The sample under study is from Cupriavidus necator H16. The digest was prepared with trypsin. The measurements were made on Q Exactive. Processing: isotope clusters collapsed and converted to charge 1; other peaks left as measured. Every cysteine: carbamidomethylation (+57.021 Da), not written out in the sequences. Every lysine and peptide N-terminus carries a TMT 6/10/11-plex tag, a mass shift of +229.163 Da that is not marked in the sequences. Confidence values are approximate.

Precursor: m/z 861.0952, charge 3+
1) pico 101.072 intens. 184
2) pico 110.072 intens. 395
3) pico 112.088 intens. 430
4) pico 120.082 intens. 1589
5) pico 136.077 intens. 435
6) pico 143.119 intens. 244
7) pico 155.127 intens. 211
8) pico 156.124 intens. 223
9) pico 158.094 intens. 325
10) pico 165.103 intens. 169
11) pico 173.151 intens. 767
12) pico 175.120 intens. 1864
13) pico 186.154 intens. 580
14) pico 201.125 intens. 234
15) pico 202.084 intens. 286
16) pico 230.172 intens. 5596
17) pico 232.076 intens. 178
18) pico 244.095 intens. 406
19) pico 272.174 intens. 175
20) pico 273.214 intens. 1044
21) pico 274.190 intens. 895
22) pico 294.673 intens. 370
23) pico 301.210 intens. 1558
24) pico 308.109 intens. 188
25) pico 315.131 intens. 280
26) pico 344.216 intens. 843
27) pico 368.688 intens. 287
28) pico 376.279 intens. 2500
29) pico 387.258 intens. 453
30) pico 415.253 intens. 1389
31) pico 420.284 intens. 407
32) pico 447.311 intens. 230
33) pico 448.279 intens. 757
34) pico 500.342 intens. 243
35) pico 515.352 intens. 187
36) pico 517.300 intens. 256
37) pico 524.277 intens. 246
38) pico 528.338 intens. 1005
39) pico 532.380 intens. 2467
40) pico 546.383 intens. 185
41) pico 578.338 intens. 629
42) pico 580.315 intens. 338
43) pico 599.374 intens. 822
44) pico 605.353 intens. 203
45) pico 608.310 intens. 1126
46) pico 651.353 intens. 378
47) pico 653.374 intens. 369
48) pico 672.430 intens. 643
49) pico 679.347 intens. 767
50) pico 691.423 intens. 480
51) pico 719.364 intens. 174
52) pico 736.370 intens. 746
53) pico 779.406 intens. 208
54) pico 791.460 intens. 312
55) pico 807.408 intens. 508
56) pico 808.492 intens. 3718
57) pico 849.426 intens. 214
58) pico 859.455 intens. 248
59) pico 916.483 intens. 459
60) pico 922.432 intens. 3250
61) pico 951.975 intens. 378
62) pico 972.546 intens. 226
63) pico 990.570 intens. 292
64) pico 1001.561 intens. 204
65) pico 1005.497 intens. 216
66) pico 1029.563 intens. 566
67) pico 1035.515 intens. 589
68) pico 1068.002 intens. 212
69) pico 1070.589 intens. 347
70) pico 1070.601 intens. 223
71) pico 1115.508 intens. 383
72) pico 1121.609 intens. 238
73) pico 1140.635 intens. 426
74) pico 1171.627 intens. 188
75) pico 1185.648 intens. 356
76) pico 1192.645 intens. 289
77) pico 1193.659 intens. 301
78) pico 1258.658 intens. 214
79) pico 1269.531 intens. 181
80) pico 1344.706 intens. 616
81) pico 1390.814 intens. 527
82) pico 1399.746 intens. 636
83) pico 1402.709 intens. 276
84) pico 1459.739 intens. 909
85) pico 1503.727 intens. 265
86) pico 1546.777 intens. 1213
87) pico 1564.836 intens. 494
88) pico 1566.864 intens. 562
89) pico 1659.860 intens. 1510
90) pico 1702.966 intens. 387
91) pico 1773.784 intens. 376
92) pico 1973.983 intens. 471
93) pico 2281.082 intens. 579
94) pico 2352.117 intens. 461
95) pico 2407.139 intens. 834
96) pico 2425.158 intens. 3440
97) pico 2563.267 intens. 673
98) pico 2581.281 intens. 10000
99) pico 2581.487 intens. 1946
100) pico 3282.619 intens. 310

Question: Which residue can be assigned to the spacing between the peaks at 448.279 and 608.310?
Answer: Here the gap is 160.031, a match for cysteine (C) with carbamidomethylation with its residue mass of 160.031.

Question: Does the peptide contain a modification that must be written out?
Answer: None to report.

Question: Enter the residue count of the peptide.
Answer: Number of residues: 20.

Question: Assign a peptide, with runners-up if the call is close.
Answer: AFCAGADLSGGSSTFDFEKR, probability 0.99

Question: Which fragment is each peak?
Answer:
- 112.088: imm R-NH3
- 120.082: imm F
- 158.094: y1-NH3
- 175.120: y1
- 202.084: internal SGG
- 230.172: whole tag
- 244.095: internal GAD
- 273.214: a1
- 301.210: b1
- 315.131: internal AGAD
- 420.284: a2
- 448.279: b2
- 515.352: y2-NH3
- 532.380: y2
- 580.315: a3
- 608.310: b3
- 651.353: a4
- 679.347: b4
- 736.370: b5
- 779.406: a6
- 791.460: y4-NH3
- 807.408: b6
- 808.492: y4
- 922.432: b7
- 951.975: y16^2
- 1035.515: b8
- 1070.589: y6
- 1171.627: y7
- 1258.658: y8
- 1402.709: y10
- 1459.739: y11
- 1546.777: y12
- 1659.860: y13
- 1773.784: b16
- 1973.983: y17
- 2281.082: y19
- 2581.281: precursor

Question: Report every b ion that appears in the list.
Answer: b1, b2, b3, b4, b5, b6, b7, b8 and b16.